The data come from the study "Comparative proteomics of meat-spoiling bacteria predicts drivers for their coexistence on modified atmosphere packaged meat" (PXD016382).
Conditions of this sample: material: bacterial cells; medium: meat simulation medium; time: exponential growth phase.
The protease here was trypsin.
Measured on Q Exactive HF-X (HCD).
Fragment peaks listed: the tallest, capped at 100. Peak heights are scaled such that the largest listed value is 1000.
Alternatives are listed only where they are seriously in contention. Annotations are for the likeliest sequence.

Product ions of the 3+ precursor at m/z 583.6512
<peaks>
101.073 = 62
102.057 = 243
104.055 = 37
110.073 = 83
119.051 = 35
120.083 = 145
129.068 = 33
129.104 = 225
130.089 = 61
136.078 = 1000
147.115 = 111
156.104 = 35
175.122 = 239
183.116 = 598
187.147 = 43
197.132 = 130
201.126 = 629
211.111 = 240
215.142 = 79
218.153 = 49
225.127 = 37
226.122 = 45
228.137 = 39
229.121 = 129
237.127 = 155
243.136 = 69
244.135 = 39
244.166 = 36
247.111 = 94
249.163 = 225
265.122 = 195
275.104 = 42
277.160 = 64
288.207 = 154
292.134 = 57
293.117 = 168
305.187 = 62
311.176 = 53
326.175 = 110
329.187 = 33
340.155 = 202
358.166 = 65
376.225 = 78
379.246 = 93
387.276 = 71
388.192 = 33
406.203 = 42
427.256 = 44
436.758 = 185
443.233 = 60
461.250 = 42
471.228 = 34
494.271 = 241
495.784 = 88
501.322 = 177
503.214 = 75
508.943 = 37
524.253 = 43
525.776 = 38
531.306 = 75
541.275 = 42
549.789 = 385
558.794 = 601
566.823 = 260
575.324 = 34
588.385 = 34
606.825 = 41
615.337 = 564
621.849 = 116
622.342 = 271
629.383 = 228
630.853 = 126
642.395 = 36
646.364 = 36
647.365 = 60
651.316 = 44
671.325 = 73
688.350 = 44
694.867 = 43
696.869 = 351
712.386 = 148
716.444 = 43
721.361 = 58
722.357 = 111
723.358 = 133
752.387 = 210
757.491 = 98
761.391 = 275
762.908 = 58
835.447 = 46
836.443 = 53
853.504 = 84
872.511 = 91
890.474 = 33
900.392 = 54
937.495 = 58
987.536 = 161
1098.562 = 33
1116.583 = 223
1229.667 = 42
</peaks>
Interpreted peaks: y1 = 147.115 | y2 = 218.153 | y3 = 305.187 | y4 = 376.225 | y6 = 588.385 | y7 = 716.444 | y8 = 853.504 | y8++ = 427.256 | y9++ = 495.784 | y10++ = 531.306 | y11++ = 566.823 | y12++ = 630.853 | y13++ = 712.386 | y14++ = 762.908 | y14+++ = 508.943 | b2 = 225.127 | b3 = 326.175 | y1-H2O = 129.104 | y1-NH3 = 130.089 | y2-NH3 = 201.126 | y12-H2O++ = 621.849 | y12-NH3++ = 622.342 | b4-H2O = 471.228 | a2 = 197.132 | internal VASA = 329.187 | imm. Q = 101.073 | imm. H = 110.073 | imm. Y = 136.078
Ranked matches:
- (pyro)-QLTYQAAHHQLVASAK (99%)
Molecular formula: C78H121N23O23 | Precursor error: +17.8 ppm | Explained intensity: 31% | Measured neutral mass: 1747.932 Da
Probably mixed in: EVEYIEDDKQNVIR (3+), giving y1 = 175.122 | b2 = 229.121 | y2 = 288.207 | b3 = 358.166 | y3 = 387.276 | y4 = 501.322 | y5 = 629.383 | y7 = 872.511 | y8 = 987.536 | y9 = 1116.583 | y10 = 1229.667